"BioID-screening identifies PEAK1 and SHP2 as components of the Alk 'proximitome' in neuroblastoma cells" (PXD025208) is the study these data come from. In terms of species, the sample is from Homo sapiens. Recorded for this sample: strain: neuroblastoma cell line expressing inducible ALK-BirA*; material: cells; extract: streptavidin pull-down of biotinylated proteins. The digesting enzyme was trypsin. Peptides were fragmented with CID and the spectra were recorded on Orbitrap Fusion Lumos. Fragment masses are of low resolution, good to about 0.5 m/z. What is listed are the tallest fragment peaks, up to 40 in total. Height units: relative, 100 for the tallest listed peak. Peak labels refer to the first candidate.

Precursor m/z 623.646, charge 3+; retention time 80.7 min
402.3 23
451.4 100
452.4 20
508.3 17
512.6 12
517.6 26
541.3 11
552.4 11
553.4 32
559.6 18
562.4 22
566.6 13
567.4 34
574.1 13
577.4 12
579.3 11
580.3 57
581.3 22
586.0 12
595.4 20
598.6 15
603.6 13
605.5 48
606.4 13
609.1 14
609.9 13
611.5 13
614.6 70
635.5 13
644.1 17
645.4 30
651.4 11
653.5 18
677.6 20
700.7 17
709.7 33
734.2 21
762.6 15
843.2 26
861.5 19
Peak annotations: 451.4: y1 +K(tmtpro); 580.3: y2 +E; 843.2: y13 2+; 517.6: b10 2+; 567.4: b11 2+ +V; 645.4: b13 2+ +GV; 709.7: b14 2+ +E; 452.4: y1 iso1; 581.3: y2 iso1
Best candidate: (ac)-AAPC(mmts)EGQAFAVGVEK(tmtpro)
Reliability: favoured